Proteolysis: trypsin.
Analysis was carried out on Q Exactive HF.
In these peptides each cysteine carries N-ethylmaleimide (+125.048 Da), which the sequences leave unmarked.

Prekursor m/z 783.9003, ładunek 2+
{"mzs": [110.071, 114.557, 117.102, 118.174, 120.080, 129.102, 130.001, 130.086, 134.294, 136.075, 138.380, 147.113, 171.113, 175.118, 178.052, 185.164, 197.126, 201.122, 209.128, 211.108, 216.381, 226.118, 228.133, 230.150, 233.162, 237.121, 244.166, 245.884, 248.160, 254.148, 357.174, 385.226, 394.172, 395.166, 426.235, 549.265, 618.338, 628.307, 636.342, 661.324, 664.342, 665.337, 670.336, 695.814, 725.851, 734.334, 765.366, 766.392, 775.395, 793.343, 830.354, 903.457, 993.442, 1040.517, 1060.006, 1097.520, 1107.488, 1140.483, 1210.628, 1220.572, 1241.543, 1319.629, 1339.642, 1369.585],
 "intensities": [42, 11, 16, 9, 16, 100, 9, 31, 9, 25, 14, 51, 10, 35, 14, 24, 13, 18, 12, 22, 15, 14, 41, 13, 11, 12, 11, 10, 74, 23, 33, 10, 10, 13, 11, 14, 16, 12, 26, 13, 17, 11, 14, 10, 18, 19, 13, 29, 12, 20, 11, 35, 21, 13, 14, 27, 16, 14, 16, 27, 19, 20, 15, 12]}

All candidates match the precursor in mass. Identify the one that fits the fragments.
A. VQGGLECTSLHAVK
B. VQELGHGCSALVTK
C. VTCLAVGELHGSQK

B. b and y ions matched to peaks: 5 for A, 15 for B and 2 for C.

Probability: 0.99
What each peak is:
  110.07 H immonium
  129.10 y1-H2O
  130.09 y1-NH3
  147.11 y1
  171.11 int. LG
  201.12 int. VT
  211.11 b2-NH3
  228.13 b2
  230.15 y2-H2O
  248.16 y2
  357.17 b3
  549.27 y10^2
  636.34 a6
  661.32 y12-H2O^2
  664.34 b6
  670.34 y12^2
  725.85 y13-NH3^2
  775.40 p-NH3^2
  903.46 y8
  1040.52 y9
  1097.52 y10
  1107.49 b10
  1210.63 y11
  1220.57 b11
  1319.63 b12
  1339.64 y12